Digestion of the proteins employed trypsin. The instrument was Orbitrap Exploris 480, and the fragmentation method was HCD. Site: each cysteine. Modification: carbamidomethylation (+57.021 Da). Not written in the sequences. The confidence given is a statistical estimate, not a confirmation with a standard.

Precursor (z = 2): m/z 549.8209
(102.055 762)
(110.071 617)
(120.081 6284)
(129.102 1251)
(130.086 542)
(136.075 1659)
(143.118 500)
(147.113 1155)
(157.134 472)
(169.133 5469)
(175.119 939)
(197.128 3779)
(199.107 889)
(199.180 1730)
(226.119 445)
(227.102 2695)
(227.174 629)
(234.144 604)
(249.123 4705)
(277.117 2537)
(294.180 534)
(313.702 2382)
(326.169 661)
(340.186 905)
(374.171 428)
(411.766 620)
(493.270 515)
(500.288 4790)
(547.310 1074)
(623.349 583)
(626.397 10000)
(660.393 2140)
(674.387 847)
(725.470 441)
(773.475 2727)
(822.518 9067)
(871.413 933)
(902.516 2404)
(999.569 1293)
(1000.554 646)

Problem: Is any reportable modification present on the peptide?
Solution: No, none to report.

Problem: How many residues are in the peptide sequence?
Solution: It contains 10 residues.

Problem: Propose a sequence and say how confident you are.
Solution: VPEIIAELSK
P(correct): 99%
Other contenders: none found

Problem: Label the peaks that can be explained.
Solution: 147.113 y_1 | 234.144 y_2 | 547.310 y_5 | 660.393 y_6 | 773.475 y_7 | 902.516 y_8 | 999.569 y_9 | 500.288 y_9(2+) | 197.128 b_2 | 326.169 b_3 | 129.102 y_1-H2O | 130.086 y_1-NH3 | 169.133 a_2 | 340.186 internal-PEI | 102.055 imm. E
Looks chimeric with: FEPVPQLLR, charge 2, m/z 549.82; its peaks: 175.119 y_1 | 277.117 b_2 | 374.171 b_3 | 626.397 y_5 | 725.470 y_6 | 822.518 y_7